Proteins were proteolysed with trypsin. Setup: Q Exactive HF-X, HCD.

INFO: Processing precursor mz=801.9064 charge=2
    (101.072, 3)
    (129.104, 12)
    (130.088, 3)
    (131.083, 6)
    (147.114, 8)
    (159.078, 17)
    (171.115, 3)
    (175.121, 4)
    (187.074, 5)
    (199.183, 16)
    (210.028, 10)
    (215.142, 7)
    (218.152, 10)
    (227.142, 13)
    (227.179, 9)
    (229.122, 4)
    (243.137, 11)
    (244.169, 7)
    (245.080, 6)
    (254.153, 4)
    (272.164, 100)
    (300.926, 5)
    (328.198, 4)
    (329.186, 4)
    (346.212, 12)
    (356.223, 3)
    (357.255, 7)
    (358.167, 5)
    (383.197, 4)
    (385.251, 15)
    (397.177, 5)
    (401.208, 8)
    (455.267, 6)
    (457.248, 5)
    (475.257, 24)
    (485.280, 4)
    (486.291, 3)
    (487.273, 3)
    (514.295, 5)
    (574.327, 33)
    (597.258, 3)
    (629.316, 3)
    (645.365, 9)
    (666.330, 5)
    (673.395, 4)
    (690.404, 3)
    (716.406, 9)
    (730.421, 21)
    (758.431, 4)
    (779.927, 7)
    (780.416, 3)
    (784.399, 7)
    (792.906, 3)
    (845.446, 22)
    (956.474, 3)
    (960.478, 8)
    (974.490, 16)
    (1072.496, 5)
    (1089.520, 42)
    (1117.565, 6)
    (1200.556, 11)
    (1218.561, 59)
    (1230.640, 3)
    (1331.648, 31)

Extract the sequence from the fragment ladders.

Precursor: m/z 801.9064; charge: 2+; neutral mass: 1601.798 Da.

Stepping through the y ions from the C-terminus, beginning from water plus a proton (19.018):
y1 147.114: +128.096 = K
y2 218.152: +71.038 = A
y3 346.212: +128.060 = Q
y4 475.257: +129.045 = E
y5 574.327: +99.070 = V
y6 673.395: +99.068 = V
y7 730.421: +57.026 = G
y8 845.446: +115.025 = D
y9 974.490: +129.044 = E
y10 1089.520: +115.030 = D
y11 1218.561: +129.041 = E
y12 1331.648: +113.087 = L/I
The last y ion falls 271.16 short of MH+, which corresponds to an unassigned stretch

b ladder (N-terminus first), start = proton (1.007):
b2 159.078: +158.071 = a gap consistent with A + S, or G + T
b3 272.164: +113.086 = L/I
b4 385.251: +113.087 = L/I
b5 514.295: +129.044 = E
b6 629.316: +115.021 = D

The steps fix [158.071]LLEDEDGVVEQAK, where a mass stands for residues that they leave open. L = Leu or Ile.

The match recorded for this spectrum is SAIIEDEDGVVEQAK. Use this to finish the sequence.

SA weighs 158.069, for the gap of 158.071.
The peptide's calculated mass is 1601.778 Da.

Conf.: 99%
What each peak is:
101.072,imm. Q
129.104,y1-H2O
130.088,y1-NH3
131.083,a2
147.114,y1
159.078,b2
199.183,internal II-CO
215.142,internal IE-CO
218.152,y2
227.179,internal II
229.122,internal VE
243.137,internal IE
244.169,a3
245.080,internal ED
254.153,b3-H2O
272.164,b3
329.186,y3-NH3
346.212,y3
356.223,internal IIE
357.255,a4
358.167,internal IED
385.251,b4
457.248,y4-H2O
475.257,y4
514.295,b5
574.327,y5
629.316,b6
666.330,y12²⁺
673.395,y6
730.421,y7
792.906,prec-H2O²⁺
845.446,y8
956.474,y9-H2O
974.490,y9
1072.496,y10-NH3
1089.520,y10
1200.556,y11-H2O
1218.561,y11
1331.648,y12